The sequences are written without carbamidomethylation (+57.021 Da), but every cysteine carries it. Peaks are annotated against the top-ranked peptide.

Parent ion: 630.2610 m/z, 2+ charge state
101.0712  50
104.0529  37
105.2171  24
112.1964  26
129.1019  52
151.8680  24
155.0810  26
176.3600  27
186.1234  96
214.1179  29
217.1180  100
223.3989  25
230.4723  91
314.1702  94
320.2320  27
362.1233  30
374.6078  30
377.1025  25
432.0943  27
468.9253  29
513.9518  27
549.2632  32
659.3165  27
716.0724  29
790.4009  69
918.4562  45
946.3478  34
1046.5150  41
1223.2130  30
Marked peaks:
217.12 y2
314.17 y3
946.35 b8
101.07 immonium Q
104.05 immonium M
Interpretation: MQQEDQEGPPT
How sure: toss-up

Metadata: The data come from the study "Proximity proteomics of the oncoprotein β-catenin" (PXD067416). The sample comes from Homo sapiens. The digestion used trypsin. MS instrument: LTQ Orbitrap Velos | fragmentation: HCD.